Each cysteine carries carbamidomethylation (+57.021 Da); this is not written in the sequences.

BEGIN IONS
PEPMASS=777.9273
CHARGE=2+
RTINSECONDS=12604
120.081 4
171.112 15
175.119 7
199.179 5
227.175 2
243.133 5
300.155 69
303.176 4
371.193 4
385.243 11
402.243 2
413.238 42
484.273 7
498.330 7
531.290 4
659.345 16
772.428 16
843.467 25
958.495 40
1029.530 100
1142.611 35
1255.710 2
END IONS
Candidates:
1. LGELIADAIQEVQR - 0.99
PTMs: none
Backbone bonds with an ion: 12 of 13
Source protein: Uncharacterized protein (PP_2292, Q88KJ8)
Organism: Pseudomonas putida
Order not fixed by the main ion series: L1-G2
Identified fragments:
* 1029.530 = y9
* 300.155 = b3
* 413.238 = b4
* 958.495 = y8
* 1142.611 = y10
* 843.467 = y7
* 659.345 = y5
* 772.428 = y6
* 171.112 = b2
* 385.243 = a4
* 175.119 = y1
* 199.179 = internal LI-CO
* 243.133 = internal EL
* 303.176 = y2
* 531.290 = y4
* 371.193 = internal IQE
* 227.175 = internal LI
* 1255.710 = y11
* 402.243 = y3

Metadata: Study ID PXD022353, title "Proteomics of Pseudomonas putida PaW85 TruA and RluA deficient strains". The sample material stems from Pseudomonas putida KT2440. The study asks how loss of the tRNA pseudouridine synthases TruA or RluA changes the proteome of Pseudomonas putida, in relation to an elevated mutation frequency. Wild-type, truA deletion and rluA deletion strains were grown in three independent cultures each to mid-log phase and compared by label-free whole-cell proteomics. Sample details: strain: PaW85 (KT2440 isogenic); material: whole cells; genotype: wild type; medium: M9 glucose + casamino acids; time: mid-log phase. Enzyme: trypsin. Acquired on LTQ Orbitrap XL.